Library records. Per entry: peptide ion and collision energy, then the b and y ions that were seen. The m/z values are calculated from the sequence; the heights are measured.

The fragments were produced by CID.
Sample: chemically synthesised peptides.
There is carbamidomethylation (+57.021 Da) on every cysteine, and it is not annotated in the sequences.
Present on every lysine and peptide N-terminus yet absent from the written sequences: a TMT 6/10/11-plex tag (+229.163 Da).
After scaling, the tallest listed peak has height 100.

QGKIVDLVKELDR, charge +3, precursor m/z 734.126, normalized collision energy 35
mz:358.229 int:4 (b1) / mz:386.758 int:4 (b3^2) / mz:403.230 int:5 (y3) / mz:415.250 int:1 (b2) / mz:443.300 int:6 (b4^2)
mz:445.269 int:1 (y5^2) / mz:492.834 int:6 (b5^2) / mz:494.803 int:2 (y6^2) / mz:532.273 int:3 (y4) / mz:550.347 int:46 (b6^2)
mz:551.345 int:77 (y7^2) / mz:606.889 int:4 (b7^2) / mz:608.859 int:4 (y8^2) / mz:656.424 int:5 (b8^2) / mz:658.393 int:4 (y9^2)
mz:714.935 int:11 (y10^2) / mz:772.508 int:3 (b3) / mz:835.053 int:12 (b9^2) / mz:885.592 int:5 (b4) / mz:889.530 int:3 (y5)
mz:893.564 int:1 (y11^2) / mz:899.574 int:23 (b10^2) / mz:922.074 int:14 (y12^2) / mz:956.116 int:3 (b11^2) / mz:984.661 int:3 (b5)
mz:988.599 int:2 (y6) / mz:1013.629 int:100 (b12^2) / mz:1099.688 int:41 (b6) / mz:1101.683 int:16 (y7) / mz:1212.772 int:1 (b7)
mz:1216.710 int:2 (y8) / mz:1311.840 int:3 (b8) / mz:1315.778 int:1 (y9) / mz:1428.862 int:1 (y10)

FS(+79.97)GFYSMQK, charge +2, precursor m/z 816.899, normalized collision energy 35
mz:376.276 int:14 (y1) / mz:377.239 int:7 (b1) / mz:504.334 int:5 (y2) / mz:516.773 int:1 (y6^2) / mz:544.237 int:6 (b2)
mz:601.258 int:1 (b3) / mz:628.783 int:8 (y8^2) / mz:635.375 int:5 (y3) / mz:722.407 int:100 (y4) / mz:748.327 int:7 (b4)
mz:885.470 int:10 (y5) / mz:911.390 int:6 (b5) / mz:1032.539 int:5 (y6) / mz:1089.560 int:34 (y7) / mz:1256.558 int:3 (y8)
mz:1257.521 int:5 (b8)

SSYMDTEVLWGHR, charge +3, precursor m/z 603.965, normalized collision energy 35
mz:278.143 int:4 (y4^2) / mz:312.178 int:8 (y2) / mz:334.685 int:8 (y5^2) / mz:369.199 int:46 (y3) / mz:384.219 int:12 (y6^2)
mz:448.741 int:33 (y7^2) / mz:499.264 int:21 (y8^2) / mz:555.279 int:100 (y4) / mz:556.778 int:33 (y9^2) / mz:567.298 int:25 (b3)
mz:668.363 int:67 (y5) / mz:698.338 int:21 (b4) / mz:767.431 int:75 (y6) / mz:813.365 int:33 (b5) / mz:818.387 int:21 (b12^2)
mz:896.474 int:17 (y7) / mz:914.413 int:12 (b6) / mz:1043.455 int:42 (b7) / mz:1142.524 int:17 (b8) / mz:1255.608 int:12 (b9)

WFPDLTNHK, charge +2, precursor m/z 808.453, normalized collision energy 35
mz:376.276 int:25 (y1) / mz:416.250 int:40 (b1) / mz:478.772 int:1 (y6^2) / mz:513.335 int:15 (y2) / mz:527.298 int:8 (y7^2)
mz:563.318 int:54 (b2) / mz:600.832 int:12 (y8^2) / mz:620.819 int:3 (b8^2) / mz:627.378 int:10 (y3) / mz:660.371 int:2 (b3)
mz:728.425 int:13 (y4) / mz:775.398 int:71 (b4) / mz:841.509 int:64 (y5) / mz:888.482 int:9 (b5) / mz:956.536 int:5 (y6)
mz:989.529 int:7 (b6) / mz:1053.589 int:100 (y7) / mz:1103.572 int:10 (b7) / mz:1200.657 int:39 (y8) / mz:1240.631 int:13 (b8)

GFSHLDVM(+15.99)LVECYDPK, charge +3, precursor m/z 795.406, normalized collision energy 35
mz:329.679 int:1 (b4^2) / mz:376.276 int:8 (y1) / mz:386.221 int:1 (b5^2) / mz:443.735 int:11 (b6^2) / mz:456.228 int:1 (y5^2)
mz:473.328 int:82 (y2) / mz:493.269 int:11 (b7^2) / mz:521.292 int:2 (b3) / mz:566.787 int:33 (b8^2) / mz:570.284 int:2 (y7^2)
mz:588.355 int:16 (y3) / mz:623.329 int:42 (b9^2) / mz:626.826 int:2 (y8^2) / mz:658.351 int:14 (b4) / mz:672.863 int:53 (b10^2)
mz:700.344 int:3 (y9^2) / mz:737.384 int:52 (b11^2) / mz:749.878 int:2 (y10^2) / mz:751.419 int:18 (y4) / mz:771.435 int:11 (b5)
mz:817.399 int:24 (b12^2) / mz:863.933 int:1 (y12^2) / mz:886.462 int:6 (b6) / mz:898.931 int:15 (b13^2) / mz:911.449 int:20 (y5)
mz:956.445 int:100 (b14^2) / mz:985.530 int:8 (b7) / mz:1004.971 int:2 (b15^2) / mz:1040.492 int:35 (y6) / mz:1132.566 int:4 (b8)
mz:1139.560 int:9 (y7) / mz:1245.650 int:2 (b9) / mz:1252.645 int:3 (y8) / mz:1344.718 int:5 (b10) / mz:1399.680 int:1 (y9)
mz:1473.761 int:2 (b11)

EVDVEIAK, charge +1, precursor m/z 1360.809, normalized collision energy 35
mz:376.276 int:1 (y1) / mz:447.313 int:17 (y2) / mz:458.281 int:5 (b2) / mz:560.397 int:25 (y3) / mz:573.308 int:59 (b3)
mz:672.377 int:36 (b4) / mz:689.440 int:25 (y4) / mz:788.508 int:74 (y5) / mz:801.419 int:100 (b5) / mz:903.535 int:21 (y6)
mz:914.503 int:76 (b6) / mz:985.540 int:92 (b7) / mz:1002.603 int:42 (y7)

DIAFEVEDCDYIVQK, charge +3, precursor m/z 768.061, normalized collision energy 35
mz:345.197 int:5 (b1) / mz:358.747 int:5 (y4^2) / mz:376.276 int:78 (y1) / mz:458.281 int:5 (b2) / mz:504.334 int:41 (y2)
mz:529.318 int:3 (b3) / mz:577.807 int:3 (y7^2) / mz:603.403 int:48 (y3) / mz:635.321 int:43 (y8^2) / mz:676.387 int:56 (b4)
mz:699.842 int:5 (y9^2) / mz:716.487 int:17 (y4) / mz:805.429 int:5 (b5) / mz:813.898 int:100 (y11^2) / mz:879.550 int:3 (y5)
mz:887.432 int:2 (y12^2) / mz:904.498 int:86 (b6) / mz:922.951 int:2 (y13^2) / mz:979.493 int:3 (y14^2) / mz:994.577 int:3 (y6)
mz:1033.540 int:22 (b7) / mz:1148.567 int:3 (b8) / mz:1269.635 int:3 (y8) / mz:1423.625 int:5 (b10) / mz:1586.688 int:5 (b11)

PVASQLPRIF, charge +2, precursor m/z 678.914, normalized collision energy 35
mz:279.170 int:1 (y2) / mz:426.291 int:17 (b2) / mz:435.271 int:2 (y3) / mz:466.272 int:1 (y8^2) / mz:497.328 int:16 (b3)
mz:515.806 int:14 (y9^2) / mz:532.324 int:27 (y4) / mz:539.832 int:100 (b8^2) / mz:584.361 int:8 (b4) / mz:596.374 int:36 (b9^2)
mz:645.408 int:10 (y5) / mz:712.419 int:32 (b5) / mz:773.467 int:6 (y6) / mz:825.503 int:58 (b6) / mz:860.499 int:20 (y7)
mz:922.556 int:1 (b7) / mz:931.536 int:26 (y8) / mz:1030.604 int:9 (y9)

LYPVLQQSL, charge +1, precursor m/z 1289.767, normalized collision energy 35
mz:475.251 int:1 (y4) / mz:506.318 int:65 (b2) / mz:588.335 int:3 (y5) / mz:603.370 int:11 (b3) / mz:702.439 int:67 (b4)
mz:784.456 int:46 (y7) / mz:815.523 int:78 (b5) / mz:943.581 int:90 (b6) / mz:947.520 int:52 (y8) / mz:1071.640 int:100 (b7)
mz:1158.672 int:66 (b8)

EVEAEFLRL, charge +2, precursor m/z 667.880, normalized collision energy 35
mz:288.203 int:4 (y2) / mz:359.213 int:27 (b1) / mz:401.287 int:3 (y3) / mz:458.281 int:17 (b2) / mz:548.355 int:63 (y4)
mz:587.324 int:59 (b3) / mz:602.332 int:81 (b8^2) / mz:658.361 int:31 (b4) / mz:677.398 int:5 (y5) / mz:748.435 int:49 (y6)
mz:787.404 int:100 (b5) / mz:877.478 int:18 (y7) / mz:934.472 int:49 (b6) / mz:976.546 int:37 (y8) / mz:1047.556 int:22 (b7)

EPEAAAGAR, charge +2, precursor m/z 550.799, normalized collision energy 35
mz:175.119 int:8 (y1) / mz:246.156 int:1 (y2) / mz:303.178 int:2 (y3) / mz:359.213 int:56 (b1) / mz:371.696 int:3 (y8^2)
mz:374.215 int:4 (y4) / mz:445.252 int:3 (y5) / mz:456.266 int:5 (b2) / mz:516.289 int:32 (y6) / mz:585.308 int:23 (b3)
mz:645.331 int:3 (y7) / mz:656.345 int:12 (b4) / mz:727.382 int:14 (b5) / mz:742.384 int:100 (y8) / mz:798.419 int:15 (b6)
mz:855.441 int:10 (b7) / mz:926.478 int:15 (b8)

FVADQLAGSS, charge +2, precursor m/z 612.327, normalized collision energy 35
mz:193.082 int:4 (y2) / mz:250.103 int:8 (y3) / mz:321.140 int:17 (y4) / mz:434.225 int:8 (y5) / mz:476.307 int:8 (b2)
mz:547.344 int:25 (b3) / mz:562.283 int:4 (y6) / mz:662.371 int:12 (b4) / mz:677.310 int:4 (y7) / mz:748.347 int:4 (y8)
mz:790.430 int:54 (b5) / mz:903.514 int:75 (b6) / mz:974.551 int:100 (b7) / mz:1031.572 int:58 (b8)